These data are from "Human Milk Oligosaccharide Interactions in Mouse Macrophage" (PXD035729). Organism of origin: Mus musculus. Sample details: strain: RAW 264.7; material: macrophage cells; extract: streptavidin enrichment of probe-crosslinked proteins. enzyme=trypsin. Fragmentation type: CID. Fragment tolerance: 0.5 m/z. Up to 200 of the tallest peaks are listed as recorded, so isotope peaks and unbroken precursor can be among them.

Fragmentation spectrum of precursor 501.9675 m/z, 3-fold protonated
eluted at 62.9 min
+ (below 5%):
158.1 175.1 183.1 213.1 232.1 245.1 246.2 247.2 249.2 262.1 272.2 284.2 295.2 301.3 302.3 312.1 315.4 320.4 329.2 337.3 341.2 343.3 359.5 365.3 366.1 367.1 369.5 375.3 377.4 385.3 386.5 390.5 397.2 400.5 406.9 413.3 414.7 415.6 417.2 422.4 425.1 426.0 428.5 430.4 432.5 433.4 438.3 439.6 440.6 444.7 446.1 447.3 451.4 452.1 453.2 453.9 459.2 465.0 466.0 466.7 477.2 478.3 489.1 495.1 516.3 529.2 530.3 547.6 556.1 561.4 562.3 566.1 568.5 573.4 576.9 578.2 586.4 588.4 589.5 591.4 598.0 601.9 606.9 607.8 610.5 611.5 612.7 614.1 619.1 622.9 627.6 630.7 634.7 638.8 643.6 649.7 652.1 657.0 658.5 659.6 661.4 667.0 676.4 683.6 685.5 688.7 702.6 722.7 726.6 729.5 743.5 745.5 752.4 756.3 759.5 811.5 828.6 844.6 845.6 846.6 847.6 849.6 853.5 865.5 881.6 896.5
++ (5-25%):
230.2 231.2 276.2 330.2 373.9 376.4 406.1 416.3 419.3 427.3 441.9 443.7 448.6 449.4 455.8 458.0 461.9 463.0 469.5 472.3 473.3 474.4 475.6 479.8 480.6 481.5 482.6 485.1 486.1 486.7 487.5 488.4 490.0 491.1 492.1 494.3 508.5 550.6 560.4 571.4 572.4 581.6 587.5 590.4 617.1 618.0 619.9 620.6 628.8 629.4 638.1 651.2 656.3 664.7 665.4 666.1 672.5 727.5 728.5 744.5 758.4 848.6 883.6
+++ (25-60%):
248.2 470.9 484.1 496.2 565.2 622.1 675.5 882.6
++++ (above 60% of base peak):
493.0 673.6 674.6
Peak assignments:
| m/z | ion |
|---|---|
| 496.2 | precursor-H2O^3 |
| 882.6 | b9 |
| 565.2 | b11^2 |
| 441.9 | b9^2 |
| 376.4 | y1 |
| 883.6 | b9 iso1 |
| 377.4 | y1 iso1 |
Best match: VGSAALRVQM(+15.99)VK(+229.16)
Estimated confidence: about even, 40%
Could also be: another sequence or form [about even, 60%]
Neutral mass: 1502.881 Da